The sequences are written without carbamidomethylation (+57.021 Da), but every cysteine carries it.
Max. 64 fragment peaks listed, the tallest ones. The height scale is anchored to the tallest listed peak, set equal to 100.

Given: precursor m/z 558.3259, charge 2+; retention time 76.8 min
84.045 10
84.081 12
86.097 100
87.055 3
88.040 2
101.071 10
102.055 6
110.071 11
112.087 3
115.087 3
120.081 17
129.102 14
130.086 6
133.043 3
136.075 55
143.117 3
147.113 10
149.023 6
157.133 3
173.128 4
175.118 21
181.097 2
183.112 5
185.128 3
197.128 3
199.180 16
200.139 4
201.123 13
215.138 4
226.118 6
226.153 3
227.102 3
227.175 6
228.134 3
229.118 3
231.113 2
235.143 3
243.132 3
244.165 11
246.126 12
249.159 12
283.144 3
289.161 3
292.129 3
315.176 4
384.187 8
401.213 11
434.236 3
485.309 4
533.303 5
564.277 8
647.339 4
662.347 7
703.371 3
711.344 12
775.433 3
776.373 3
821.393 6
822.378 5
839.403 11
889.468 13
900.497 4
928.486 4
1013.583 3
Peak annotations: 175.118 (y1) | 434.236 (y4) | 533.303 (y5) | 662.347 (y6) | 775.433 (y7) | 889.468 (y8) | 227.175 (b2) | 315.176 (y3-18) | 199.180 (a2) | 84.045 (imm(E-18)) | 86.097 (imm(L/I)) | 87.055 (imm(N)) | 102.055 (imm(E)) | 112.087 (imm(R-17))
Match: ILNLEVTGTR 99%
Molecular formula: C48H86N14O16
Monoisotopic mass: 1114.6346 Da
Bonds covered: 6 of 9
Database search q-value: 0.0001
Order not shown by the fragments: T7-T9

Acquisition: The sample analysed here came from Schistosoma mansoni. Experimental condition: material: male head; time: adult, 45 days after mouse infection; sex: male. For digestion, trypsin was used.